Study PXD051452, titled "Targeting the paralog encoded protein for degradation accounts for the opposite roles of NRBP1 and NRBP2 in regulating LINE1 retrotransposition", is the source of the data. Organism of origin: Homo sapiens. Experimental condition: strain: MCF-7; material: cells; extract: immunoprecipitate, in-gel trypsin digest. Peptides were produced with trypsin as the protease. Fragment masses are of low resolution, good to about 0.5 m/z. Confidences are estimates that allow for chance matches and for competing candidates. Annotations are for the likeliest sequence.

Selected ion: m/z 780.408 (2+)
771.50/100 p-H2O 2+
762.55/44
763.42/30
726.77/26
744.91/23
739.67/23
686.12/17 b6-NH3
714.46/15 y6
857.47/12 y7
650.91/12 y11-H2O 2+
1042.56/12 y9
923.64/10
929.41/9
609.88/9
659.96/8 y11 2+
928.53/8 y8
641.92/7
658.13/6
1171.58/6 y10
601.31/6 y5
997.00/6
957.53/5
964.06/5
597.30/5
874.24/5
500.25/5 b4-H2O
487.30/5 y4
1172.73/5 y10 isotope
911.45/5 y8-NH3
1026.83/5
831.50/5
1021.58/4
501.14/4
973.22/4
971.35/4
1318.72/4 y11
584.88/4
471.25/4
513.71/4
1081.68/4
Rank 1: QIM(+15.99)ENAE(+14.02)INNIIK
Assignment confidence: 90%
Calculated mass: 1558.8025 Da
Explained intensity: 46%
Backbone bonds with an ion: 8 of 12
Stretches of unproven order: Q1-I2, N10-K13